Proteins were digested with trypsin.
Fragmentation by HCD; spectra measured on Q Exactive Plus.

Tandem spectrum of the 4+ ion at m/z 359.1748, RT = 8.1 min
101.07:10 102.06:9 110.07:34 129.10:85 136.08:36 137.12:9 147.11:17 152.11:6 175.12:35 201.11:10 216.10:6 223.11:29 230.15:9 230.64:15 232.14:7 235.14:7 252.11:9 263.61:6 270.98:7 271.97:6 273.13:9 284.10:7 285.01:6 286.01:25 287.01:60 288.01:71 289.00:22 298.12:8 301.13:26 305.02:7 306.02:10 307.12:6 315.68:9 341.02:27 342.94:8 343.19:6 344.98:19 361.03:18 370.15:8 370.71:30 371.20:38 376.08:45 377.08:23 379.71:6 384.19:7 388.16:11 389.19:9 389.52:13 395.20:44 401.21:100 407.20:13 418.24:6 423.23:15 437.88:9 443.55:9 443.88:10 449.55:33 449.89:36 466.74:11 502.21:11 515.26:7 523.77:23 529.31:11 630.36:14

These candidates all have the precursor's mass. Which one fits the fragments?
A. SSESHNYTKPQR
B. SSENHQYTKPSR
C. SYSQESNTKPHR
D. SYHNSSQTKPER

It is D, SYHNSSQTKPER. For the b and y ions, the match counts are 2 for A, 2 for B, 3 for C and 14 for D.

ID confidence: 0.99
Assigned peaks: [(101.07, "Imm-Q"), (102.06, "Imm-E"), (110.07, "Imm-H"), (136.08, "Imm-Y"), (175.12, "y1"), (201.11, "y3²⁺"), (216.10, "int. SQ"), (223.11, "a2"), (230.15, "int. TK"), (252.11, "int. HN"), (273.13, "int. YH-CO"), (301.13, "int. YH"), (315.68, "y5²⁺"), (370.15, "b3-H2O"), (370.71, "y6-H2O²⁺"), (371.20, "y6-NH3²⁺"), (379.71, "y6²⁺"), (384.19, "y3-NH3"), (388.16, "b3"), (395.20, "y10³⁺"), (401.21, "y3"), (423.23, "y7²⁺"), (449.55, "y11³⁺"), (449.89, "y11³⁺ iso1"), (466.74, "y8²⁺"), (502.21, "b4"), (515.26, "y9-NH3²⁺"), (523.77, "y9²⁺"), (529.31, "y4"), (630.36, "y5")]